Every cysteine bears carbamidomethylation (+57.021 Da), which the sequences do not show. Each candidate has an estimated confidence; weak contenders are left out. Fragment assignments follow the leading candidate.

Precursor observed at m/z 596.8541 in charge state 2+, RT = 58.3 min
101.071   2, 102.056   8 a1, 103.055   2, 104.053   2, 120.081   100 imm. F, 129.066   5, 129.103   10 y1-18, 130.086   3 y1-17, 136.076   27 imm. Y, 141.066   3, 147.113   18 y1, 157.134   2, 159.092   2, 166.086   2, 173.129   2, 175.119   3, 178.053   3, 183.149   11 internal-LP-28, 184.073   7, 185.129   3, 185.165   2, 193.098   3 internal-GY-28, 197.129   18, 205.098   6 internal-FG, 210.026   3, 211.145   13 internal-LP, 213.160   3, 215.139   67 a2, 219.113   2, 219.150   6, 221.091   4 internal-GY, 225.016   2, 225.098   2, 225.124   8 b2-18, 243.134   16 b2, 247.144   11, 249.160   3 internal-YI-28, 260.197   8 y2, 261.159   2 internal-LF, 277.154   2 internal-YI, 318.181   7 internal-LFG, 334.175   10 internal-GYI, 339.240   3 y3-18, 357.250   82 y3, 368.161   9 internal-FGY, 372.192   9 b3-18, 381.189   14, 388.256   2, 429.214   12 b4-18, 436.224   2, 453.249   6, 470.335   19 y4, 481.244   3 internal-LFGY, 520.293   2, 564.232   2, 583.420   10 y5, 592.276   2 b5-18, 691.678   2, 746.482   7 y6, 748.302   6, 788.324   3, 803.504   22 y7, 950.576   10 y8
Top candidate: ELFGYILPLK
Conf.: 0.99
Modified residues: none
Chemical formula: C60H93N11O14
Monoisotopic mass: 1191.6903 Da
Error: +2.8 ppm
Share of listed intensity explained: 81%
Observed mass: 1191.694 Da
Residues whose order the peaks leave open: E1-L2

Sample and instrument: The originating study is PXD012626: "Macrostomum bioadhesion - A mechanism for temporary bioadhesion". Species sampled: Macrostomum lignano. Sample conditions: strain: DV1; material: tail tissue; extract: deglycosylated. Protein digestion was performed with trypsin. These are HCD spectra acquired on Q Exactive.